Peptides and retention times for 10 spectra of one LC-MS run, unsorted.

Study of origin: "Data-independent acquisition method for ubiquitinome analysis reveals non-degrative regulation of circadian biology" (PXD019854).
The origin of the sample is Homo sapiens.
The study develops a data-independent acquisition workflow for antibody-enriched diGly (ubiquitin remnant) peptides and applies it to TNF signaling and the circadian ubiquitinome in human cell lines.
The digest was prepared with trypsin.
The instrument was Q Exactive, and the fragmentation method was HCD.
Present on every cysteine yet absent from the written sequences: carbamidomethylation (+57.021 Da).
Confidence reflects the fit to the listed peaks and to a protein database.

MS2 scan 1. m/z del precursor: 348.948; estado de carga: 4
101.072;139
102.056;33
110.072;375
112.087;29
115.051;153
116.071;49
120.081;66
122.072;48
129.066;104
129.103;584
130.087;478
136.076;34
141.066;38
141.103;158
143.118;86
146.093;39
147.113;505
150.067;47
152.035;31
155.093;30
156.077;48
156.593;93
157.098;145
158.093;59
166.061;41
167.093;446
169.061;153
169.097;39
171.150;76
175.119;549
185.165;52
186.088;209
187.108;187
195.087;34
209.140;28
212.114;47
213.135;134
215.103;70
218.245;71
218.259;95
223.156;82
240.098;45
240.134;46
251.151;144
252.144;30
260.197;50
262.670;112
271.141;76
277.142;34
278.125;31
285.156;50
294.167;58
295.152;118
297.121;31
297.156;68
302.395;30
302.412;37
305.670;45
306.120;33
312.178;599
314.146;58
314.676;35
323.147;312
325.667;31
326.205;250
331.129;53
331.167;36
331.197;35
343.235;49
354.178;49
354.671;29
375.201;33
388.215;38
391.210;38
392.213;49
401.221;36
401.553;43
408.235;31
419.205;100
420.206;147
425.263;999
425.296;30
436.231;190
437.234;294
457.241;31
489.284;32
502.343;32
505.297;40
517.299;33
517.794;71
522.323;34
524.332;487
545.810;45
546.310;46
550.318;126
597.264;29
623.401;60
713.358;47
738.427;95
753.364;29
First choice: VGQQK(+114.04)DVVIHR
Conf.: 99%
Not ruled out: n/a
Marked peaks: y1 at 175.12, y2 at 312.18, y2++ at 156.59, y3 at 425.26, y3++ at 213.14, y4 at 524.33, y4++ at 262.67, y5 at 623.40, y6 at 738.43, b2 at 157.10, b3 at 285.16, y1-NH3 at 158.09, y2-H2O at 294.17, y2-NH3 at 295.15, y3-NH3 at 408.24, y8-H2O++ at 545.81, a2 at 129.10, int. GQ at 186.09, int. DV-CO at 187.11, int. DV at 215.10, int. IH-CO at 223.16, int. IH at 251.15, int. GQQ at 314.15, int. K(+114.04)DV at 457.24, imm(Q) at 101.07, imm(H) at 110.07, imm(R-NH3) at 112.09, y8-H2O++ iso1 at 546.31
Eluted at 20.2 min

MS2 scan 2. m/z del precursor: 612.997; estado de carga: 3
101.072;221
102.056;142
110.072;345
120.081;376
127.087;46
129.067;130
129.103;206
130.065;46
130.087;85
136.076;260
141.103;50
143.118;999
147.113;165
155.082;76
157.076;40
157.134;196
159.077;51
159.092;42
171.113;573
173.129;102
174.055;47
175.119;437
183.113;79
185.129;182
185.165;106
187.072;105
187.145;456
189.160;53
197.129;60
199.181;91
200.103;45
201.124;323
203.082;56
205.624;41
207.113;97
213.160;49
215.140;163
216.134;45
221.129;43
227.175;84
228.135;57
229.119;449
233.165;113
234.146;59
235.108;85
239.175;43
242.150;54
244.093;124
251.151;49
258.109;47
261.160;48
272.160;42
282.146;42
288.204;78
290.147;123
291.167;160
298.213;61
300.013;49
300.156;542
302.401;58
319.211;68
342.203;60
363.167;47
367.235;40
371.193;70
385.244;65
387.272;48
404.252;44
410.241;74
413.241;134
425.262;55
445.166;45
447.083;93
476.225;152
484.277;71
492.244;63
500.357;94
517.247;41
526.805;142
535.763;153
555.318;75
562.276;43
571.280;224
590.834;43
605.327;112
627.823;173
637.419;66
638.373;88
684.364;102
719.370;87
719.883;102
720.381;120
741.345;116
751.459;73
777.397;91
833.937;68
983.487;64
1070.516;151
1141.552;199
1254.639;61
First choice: AVLDALLASK(+114.04)QHWDR
Conf.: 99%
Not ruled out: n/a
Marked peaks: y1 at 175.12, y2 at 290.15, y3 at 476.23, y5 at 741.35, y6 at 983.49, y6++ at 492.24, y7 at 1070.52, y7++ at 535.76, y8 at 1141.55, y8++ at 571.28, y9 at 1254.64, y9++ at 627.82, y10++ at 684.36, y11++ at 719.88, y12++ at 777.40, y13++ at 833.94, b2 at 171.11, y8-H2O++ at 562.28, a2 at 143.12, int. LAS at 272.16, int. ALL at 298.21, int. LDA at 300.16, int. LLAS at 385.24, int. LDAL at 413.24, imm(Q) at 101.07, imm(H) at 110.07, imm(W) at 159.09, y11++ iso1 at 720.38
Eluted at 76.3 min

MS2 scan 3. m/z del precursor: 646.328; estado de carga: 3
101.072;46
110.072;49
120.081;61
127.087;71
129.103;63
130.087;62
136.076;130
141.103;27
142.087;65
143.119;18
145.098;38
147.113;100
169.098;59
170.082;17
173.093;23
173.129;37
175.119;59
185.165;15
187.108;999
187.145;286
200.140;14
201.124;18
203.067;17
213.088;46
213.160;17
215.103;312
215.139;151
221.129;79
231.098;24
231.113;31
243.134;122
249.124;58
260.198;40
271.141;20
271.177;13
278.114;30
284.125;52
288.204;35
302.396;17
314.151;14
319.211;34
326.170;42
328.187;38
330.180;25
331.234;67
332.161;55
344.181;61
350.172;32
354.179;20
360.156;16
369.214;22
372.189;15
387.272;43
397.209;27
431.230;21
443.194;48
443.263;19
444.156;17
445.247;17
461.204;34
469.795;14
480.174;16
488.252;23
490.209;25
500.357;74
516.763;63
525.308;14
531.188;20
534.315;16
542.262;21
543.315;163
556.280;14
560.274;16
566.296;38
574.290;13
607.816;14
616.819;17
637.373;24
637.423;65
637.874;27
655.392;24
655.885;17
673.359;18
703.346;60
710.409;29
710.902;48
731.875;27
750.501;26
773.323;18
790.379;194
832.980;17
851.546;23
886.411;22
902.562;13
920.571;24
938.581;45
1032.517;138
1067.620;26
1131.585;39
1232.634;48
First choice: DVLETFTVK(+114.04)SCPDAIK
Conf.: 99%
Not ruled out: n/a
Marked peaks: y1 at 147.11, y2 at 260.20, y3 at 331.23, y5 at 543.32, y6 at 703.35, y7 at 790.38, y8 at 1032.52, y8++ at 516.76, y9 at 1131.59, y9++ at 566.30, y10 at 1232.63, y10++ at 616.82, b2 at 215.10, b3 at 328.19, y1-H2O at 129.10, y1-NH3 at 130.09, y5-H2O at 525.31, y10-H2O++ at 607.82, y12-H2O++ at 731.88, a2 at 187.11, int. TV-CO at 173.13, int. VL-CO at 185.17, int. TV at 201.12, int. PD at 213.09, int. VL at 213.16, int. LE-CO at 215.14, int. TF-CO at 221.13, int. ET at 231.10, int. TF-H2O at 231.11, int. LE at 243.13, int. TF at 249.12, int. PDA at 284.13, int. LET-H2O at 326.17, int. K(+114.04)S at 330.18, int. TFT-H2O at 332.16, int. LET at 344.18, int. TFT at 350.17, int. PDAI at 397.21, int. TVK(+114.04) at 443.26, int. CPDA at 444.16, int. K(+114.04)SC at 490.21, imm(F) at 120.08
Eluted at 72.7 min

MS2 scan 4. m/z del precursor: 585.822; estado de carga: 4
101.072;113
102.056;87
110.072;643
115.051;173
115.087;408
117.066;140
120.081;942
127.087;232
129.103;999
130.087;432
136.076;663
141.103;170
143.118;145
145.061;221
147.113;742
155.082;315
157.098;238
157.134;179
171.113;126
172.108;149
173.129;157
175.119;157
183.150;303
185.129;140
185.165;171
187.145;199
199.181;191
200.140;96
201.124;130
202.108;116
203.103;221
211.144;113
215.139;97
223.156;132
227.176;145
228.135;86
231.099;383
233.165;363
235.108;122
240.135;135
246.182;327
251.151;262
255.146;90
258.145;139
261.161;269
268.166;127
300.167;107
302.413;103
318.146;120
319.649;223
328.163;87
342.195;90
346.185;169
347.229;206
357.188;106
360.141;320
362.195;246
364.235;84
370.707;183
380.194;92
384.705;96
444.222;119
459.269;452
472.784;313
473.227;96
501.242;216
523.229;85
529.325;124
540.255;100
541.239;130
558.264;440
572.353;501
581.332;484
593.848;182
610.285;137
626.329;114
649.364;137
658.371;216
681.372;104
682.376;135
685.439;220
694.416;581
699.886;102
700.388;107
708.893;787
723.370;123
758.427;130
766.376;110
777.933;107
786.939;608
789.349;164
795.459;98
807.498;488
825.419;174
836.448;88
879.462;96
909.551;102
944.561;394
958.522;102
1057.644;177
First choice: GSNK(+114.04)GPLGVTEELHIISFTVK
Conf.: 99%
Not ruled out: n/a
Marked peaks: y1 at 147.11, y2 at 246.18, y3 at 347.23, y5 at 581.33, y6 at 694.42, y7 at 807.50, y8 at 944.56, y8++ at 472.78, y9 at 1057.64, y9++ at 529.33, y10++ at 593.85, y11++ at 658.37, y12++ at 708.89, y13++ at 758.43, y14++ at 786.94, b2 at 145.06, b4 at 501.24, b5 at 558.26, b6++ at 328.16, b7++ at 384.71, b8 at 825.42, y1-H2O at 129.10, y1-NH3 at 130.09, y11-H2O++ at 649.36, y12-H2O++ at 699.89, y14-H2O++ at 777.93, b5-H2O at 540.26, b5-NH3 at 541.24, b6-NH3++ at 319.65, a2 at 117.07, int. GP-CO at 127.09, int. LG-CO at 143.12, int. GP at 155.08, int. GV at 157.10, int. LG at 171.11, int. VT-CO at 173.13, int. PL-CO at 183.15, int. II-CO at 199.18, int. VT at 201.12, int. TE-CO at 203.10, int. PL at 211.14, int. LH-CO at 223.16, int. II at 227.18, int. TE at 231.10, int. SF at 235.11, int. GVT-H2O at 240.14, int. LH at 251.15, int. GVT at 258.15, int. GPL at 268.17, int. K(+114.04)G at 300.17, int. NK(+114.04) at 357.19, int. TEE at 360.14, int. LHI at 364.24, int. ELH at 380.19, int. SNK(+114.04) at 444.22, int. TEEL at 473.23, imm(E) at 102.06, imm(H) at 110.07, imm(F) at 120.08, y12-H2O++ iso1 at 700.39
Probable second peptide in the scan: ALPGM(+15.99)GTTIDVILINGR, 3+, precursor 586.33. Ions: y1 at 175.12, b2 at 185.13, y3 at 346.19, y4 at 459.27, y5 at 572.35, y6 at 685.44
Eluted at 83.8 min

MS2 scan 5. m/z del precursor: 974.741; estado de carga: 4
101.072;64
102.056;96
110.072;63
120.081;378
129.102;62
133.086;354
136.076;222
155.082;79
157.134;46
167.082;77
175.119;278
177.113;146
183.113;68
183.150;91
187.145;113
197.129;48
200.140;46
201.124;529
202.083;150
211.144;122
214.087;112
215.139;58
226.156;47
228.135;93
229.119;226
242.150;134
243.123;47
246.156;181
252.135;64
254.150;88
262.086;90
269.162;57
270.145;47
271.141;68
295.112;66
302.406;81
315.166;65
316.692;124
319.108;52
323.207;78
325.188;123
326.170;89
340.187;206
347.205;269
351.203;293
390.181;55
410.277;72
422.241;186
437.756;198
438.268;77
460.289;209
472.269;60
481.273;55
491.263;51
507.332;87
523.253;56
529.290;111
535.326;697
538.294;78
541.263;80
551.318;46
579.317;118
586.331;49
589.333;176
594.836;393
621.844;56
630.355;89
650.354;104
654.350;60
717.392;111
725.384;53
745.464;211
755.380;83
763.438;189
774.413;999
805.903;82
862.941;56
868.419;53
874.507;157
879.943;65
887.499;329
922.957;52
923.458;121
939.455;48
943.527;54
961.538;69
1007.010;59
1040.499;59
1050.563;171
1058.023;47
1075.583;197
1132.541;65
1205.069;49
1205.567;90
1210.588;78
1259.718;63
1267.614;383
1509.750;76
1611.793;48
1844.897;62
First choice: DLPPGVALPLESNLAFM(+15.99)NGVSFTK(+114.04)GCYIGQELTAR
Conf.: 99%
Not ruled out: n/a
Marked peaks: y1 at 175.12, y2 at 246.16, y3 at 347.21, y4 at 460.29, y5 at 589.33, y6 at 717.39, y7 at 774.41, y8 at 887.50, y9 at 1050.56, y10 at 1210.59, y11 at 1267.61, y12 at 1509.75, y12++ at 755.38, y13++ at 805.90, y15 at 1844.90, y15++ at 922.96, y18++ at 1058.02, y20++ at 1205.07, b2 at 229.12, b3 at 326.17, b6 at 579.32, b7 at 650.35, b8 at 763.44, a2 at 201.12, a6 at 551.32, int. PG at 155.08, int. LP-CO at 183.15, int. LT-CO at 187.15, int. LT-H2O at 197.13, int. NL-CO at 200.14, int. SN at 202.08, int. LP at 211.14, int. LT at 215.14, int. NL at 228.14, int. PPG at 252.14, int. PGV at 254.15, int. M(+15.99)N at 262.09, int. NGV at 271.14, int. FM(+15.99) at 295.11, int. SNL at 315.17, int. M(+15.99)NG at 319.11, int. PGVA at 325.19, int. PLE at 340.19, int. PPGV at 351.20, int. PPGVA at 422.24, int. FTK(+114.04) at 491.26, int. PPGVAL at 535.33, int. PLESN at 541.26, int. PLESNL at 654.35, imm(Q) at 101.07, imm(E) at 102.06, imm(F) at 120.08, imm(Y) at 136.08, y20++ iso1 at 1205.57
Eluted at 99.4 min

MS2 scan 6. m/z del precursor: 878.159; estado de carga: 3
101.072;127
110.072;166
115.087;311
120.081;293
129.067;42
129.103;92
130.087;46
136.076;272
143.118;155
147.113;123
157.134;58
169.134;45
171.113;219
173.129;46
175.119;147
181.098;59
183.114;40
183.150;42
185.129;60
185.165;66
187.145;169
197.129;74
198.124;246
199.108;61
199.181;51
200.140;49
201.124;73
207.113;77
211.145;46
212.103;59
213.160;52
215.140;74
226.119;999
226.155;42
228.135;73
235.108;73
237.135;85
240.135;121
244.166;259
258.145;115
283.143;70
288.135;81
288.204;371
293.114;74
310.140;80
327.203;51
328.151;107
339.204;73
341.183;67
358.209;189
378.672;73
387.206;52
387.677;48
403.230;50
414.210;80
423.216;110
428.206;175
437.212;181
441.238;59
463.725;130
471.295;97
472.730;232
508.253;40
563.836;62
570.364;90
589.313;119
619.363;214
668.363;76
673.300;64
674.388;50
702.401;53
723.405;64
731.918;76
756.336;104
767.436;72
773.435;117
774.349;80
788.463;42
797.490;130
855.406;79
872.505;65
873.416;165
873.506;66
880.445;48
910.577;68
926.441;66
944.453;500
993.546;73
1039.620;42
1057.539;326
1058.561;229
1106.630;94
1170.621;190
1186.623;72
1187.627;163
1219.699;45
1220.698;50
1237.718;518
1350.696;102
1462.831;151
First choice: VHTSTM(+15.99)TVAILPQPTEINLVINPK
Conf.: 90%
Not ruled out: n/a
Marked peaks: y1 at 147.11, y2 at 244.17, y3 at 358.21, y4 at 471.30, y5 at 570.36, y7 at 797.49, y8 at 910.58, y9 at 1039.62, y11 at 1237.72, y11++ at 619.36, y13 at 1462.83, y13++ at 731.92, y14++ at 788.46, b2 at 237.14, b6 at 673.30, b7 at 774.35, b7++ at 387.68, b8 at 873.42, b8++ at 437.21, b9 at 944.45, b9++ at 472.73, b10 at 1057.54, b11 at 1170.62, y1-H2O at 129.10, y1-NH3 at 130.09, y2-H2O at 226.16, y3-NH3 at 341.18, y11-H2O at 1219.70, y11-NH3 at 1220.70, y12-H2O++ at 674.39, y13-NH3++ at 723.41, b5-H2O at 508.25, b6-H2O++ at 328.15, b7-H2O at 756.34, b7-H2O++ at 378.67, b8-H2O at 855.41, b8-H2O++ at 428.21, b9-H2O at 926.44, b9-H2O++ at 463.73, b10-CH4SO at 993.55, b11-CH4SO at 1106.63, b22-NH3++ at 1186.62, int. VA-CO at 143.12, int. AI-CO at 157.13, int. VA at 171.11, int. TV-CO at 173.13, int. PT-H2O at 181.10, int. TV-H2O at 183.11, int. LP-CO at 183.15, int. AI at 185.13, int. LV-CO at 185.17, int. PQ-CO at 198.12, int. PT at 199.11, int. IN-CO at 200.14, int. TV at 201.12, int. LP at 211.15, int. NP at 212.10, int. LV at 213.16, int. PQ at 226.12, int. IN at 228.14, int. NLV at 327.20, int. LPQ at 339.20, int. PTEI at 441.24, int. PTEINL at 668.36, imm(Q) at 101.07, imm(H) at 110.07
Eluted at 87.0 min

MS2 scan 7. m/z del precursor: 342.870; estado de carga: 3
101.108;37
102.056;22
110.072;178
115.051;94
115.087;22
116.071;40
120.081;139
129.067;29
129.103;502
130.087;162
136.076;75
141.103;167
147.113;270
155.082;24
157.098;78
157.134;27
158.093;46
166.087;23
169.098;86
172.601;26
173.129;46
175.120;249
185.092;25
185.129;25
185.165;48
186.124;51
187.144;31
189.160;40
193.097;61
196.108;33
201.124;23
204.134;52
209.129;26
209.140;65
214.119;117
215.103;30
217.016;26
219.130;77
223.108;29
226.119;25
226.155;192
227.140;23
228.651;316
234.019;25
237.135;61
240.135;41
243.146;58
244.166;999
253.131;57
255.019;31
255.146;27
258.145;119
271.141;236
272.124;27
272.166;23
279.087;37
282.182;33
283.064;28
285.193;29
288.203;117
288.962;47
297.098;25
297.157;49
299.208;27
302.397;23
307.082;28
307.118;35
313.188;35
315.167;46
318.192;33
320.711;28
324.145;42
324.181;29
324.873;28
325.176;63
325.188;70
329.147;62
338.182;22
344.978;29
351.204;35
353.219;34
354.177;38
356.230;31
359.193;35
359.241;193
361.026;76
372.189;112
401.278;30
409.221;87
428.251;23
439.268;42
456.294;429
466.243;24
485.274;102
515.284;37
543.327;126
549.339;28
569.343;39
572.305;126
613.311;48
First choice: LK(+114.04)VGGVDPK
Conf.: 99%
Not ruled out: n/a
Marked peaks: y1 at 147.11, y2 at 244.17, y3 at 359.19, y5 at 515.28, y5++ at 258.15, y6 at 572.31, b2 at 356.23, b5 at 569.34, y1-H2O at 129.10, y1-NH3 at 130.09, y2-H2O at 226.16, y2-NH3 at 227.14, int. VGG at 214.12, int. GVD at 272.12, int. VGGV at 313.19, int. GGVD at 329.15, imm(K) at 101.11
Eluted at 26.5 min

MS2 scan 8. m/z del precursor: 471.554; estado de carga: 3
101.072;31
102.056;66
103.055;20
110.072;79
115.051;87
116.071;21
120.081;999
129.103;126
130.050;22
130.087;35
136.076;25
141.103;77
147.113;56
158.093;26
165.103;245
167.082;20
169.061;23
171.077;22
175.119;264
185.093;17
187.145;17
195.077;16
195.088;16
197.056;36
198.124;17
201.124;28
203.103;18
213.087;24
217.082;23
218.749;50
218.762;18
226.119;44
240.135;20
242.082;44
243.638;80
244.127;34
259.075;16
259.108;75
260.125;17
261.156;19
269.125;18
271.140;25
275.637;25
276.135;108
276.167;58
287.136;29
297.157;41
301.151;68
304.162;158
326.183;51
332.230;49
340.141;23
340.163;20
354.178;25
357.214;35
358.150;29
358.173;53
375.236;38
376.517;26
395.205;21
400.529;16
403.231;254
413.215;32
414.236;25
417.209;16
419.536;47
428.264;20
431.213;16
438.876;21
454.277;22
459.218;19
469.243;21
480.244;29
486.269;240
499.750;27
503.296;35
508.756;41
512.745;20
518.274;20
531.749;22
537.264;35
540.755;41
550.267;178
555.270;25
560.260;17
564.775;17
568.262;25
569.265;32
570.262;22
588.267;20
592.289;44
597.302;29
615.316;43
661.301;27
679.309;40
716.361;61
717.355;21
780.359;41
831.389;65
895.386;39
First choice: FQK(+114.04)DTEM(+15.99)VER
Conf.: 99%
Not ruled out: n/a
Marked peaks: y1 at 175.12, y2 at 304.16, y3 at 403.23, y4 at 550.27, y4++ at 275.64, y5 at 679.31, y5++ at 340.16, y6 at 780.36, y7 at 895.39, y8++ at 569.27, b2 at 276.14, b3 at 518.27, y1-NH3 at 158.09, y2-NH3 at 287.14, y4-CH4SO at 486.27, y4-CH4SO++ at 243.64, y5-H2O at 661.30, y6-CH4SO at 716.36, y7-CH4SO at 831.39, y8-CH4SO++ at 537.26, y8-H2O++ at 560.26, b2-NH3 at 259.11, int. DT at 217.08, int. K(+114.04)D at 358.17, int. K(+114.04)DT at 459.22, int. K(+114.04)DTE at 588.27, imm(Q) at 101.07, imm(E) at 102.06, imm(F) at 120.08
Eluted at 19.5 min

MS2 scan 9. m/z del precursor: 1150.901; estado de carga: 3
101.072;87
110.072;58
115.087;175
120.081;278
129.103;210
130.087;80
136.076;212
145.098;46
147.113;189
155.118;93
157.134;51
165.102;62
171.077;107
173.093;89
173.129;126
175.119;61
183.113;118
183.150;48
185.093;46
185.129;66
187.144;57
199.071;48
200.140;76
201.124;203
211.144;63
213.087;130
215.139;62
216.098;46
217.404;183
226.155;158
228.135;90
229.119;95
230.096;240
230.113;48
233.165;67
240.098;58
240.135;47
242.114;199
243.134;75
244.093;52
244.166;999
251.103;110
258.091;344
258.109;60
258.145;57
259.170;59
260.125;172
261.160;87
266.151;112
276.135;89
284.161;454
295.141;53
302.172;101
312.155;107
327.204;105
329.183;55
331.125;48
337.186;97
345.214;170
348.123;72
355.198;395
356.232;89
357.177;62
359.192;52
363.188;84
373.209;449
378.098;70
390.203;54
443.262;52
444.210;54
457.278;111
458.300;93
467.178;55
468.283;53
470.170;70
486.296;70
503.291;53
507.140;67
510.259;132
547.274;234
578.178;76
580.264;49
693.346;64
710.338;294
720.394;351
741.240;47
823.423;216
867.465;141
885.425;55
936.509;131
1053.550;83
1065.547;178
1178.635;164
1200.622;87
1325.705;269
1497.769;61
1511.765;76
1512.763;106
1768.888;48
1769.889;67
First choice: ISTAIDDM(+15.99)EAYTK(+114.04)LTDNIFLEILYSTDPK
Conf.: 99%
Not ruled out: n/a
Marked peaks: y1 at 147.11, y2 at 244.17, y3 at 359.19, y5 at 547.27, y6 at 710.34, y7 at 823.42, y8 at 936.51, y9 at 1065.55, y10 at 1178.64, y11 at 1325.71, y15 at 1768.89, b2 at 201.12, b3 at 302.17, b4 at 373.21, b5 at 486.30, y1-H2O at 129.10, y1-NH3 at 130.09, y2-H2O at 226.16, b2-H2O at 183.11, b3-H2O at 284.16, b4-H2O at 355.20, b5-H2O at 468.28, a2 at 173.13, a4 at 345.21, a5 at 458.30, int. TA-CO at 145.10, int. AI-CO at 157.13, int. TA at 173.09, int. DP-CO at 185.09, int. AI at 185.13, int. LT-CO at 187.14, int. NI-CO at 200.14, int. DP at 213.09, int. LT at 215.14, int. NI at 228.14, int. ID at 229.12, int. IF-CO at 233.17, int. STA-H2O at 242.11, int. LE at 243.13, int. YS at 251.10, int. STA at 260.13, int. IF at 261.16, int. TDN at 331.13, int. M(+15.99)EA at 348.12, int. K(+114.04)L at 356.23, int. DDM(+15.99) at 378.10, int. FLE at 390.20, int. LTDN at 444.21, int. TK(+114.04)L at 457.28, int. YSTD at 467.18, int. IFLE at 503.29, int. DDM(+15.99)E at 507.14, imm(F) at 120.08, imm(Y) at 136.08, y15 iso1 at 1769.89
Eluted at 107.8 min

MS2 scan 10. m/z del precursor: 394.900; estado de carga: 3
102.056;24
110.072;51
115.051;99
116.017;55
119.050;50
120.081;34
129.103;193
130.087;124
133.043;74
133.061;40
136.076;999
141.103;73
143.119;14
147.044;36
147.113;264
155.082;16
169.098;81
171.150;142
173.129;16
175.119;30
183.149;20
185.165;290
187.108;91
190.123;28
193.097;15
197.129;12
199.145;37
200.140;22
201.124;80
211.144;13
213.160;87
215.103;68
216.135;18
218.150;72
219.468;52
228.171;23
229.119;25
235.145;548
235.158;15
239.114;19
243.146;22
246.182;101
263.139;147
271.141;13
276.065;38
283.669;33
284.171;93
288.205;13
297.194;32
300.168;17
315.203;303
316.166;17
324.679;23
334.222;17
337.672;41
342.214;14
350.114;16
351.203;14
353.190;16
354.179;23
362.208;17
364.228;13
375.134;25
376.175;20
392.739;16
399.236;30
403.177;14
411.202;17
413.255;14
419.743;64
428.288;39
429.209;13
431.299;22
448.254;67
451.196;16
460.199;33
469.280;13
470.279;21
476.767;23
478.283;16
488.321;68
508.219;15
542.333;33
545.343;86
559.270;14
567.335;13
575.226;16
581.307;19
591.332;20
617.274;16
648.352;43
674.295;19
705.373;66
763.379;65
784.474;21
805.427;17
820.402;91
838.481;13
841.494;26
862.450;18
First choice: IVEGK(+114.04)NLPAK
Conf.: 99%
Not ruled out: n/a
Marked peaks: y1 at 147.11, y2 at 218.15, y3 at 315.20, y4 at 428.29, y5 at 542.33, y6 at 784.47, y6++ at 392.74, y7 at 841.49, b2 at 213.16, y1-H2O at 129.10, y1-NH3 at 130.09, y2-H2O at 200.14, y2-NH3 at 201.12, y3-H2O at 297.19, y8-H2O++ at 476.77, a2 at 185.17, int. EGK(+114.04)-H2O at 411.20, int. EGK(+114.04) at 429.21, imm(E) at 102.06
Eluted at 24.3 min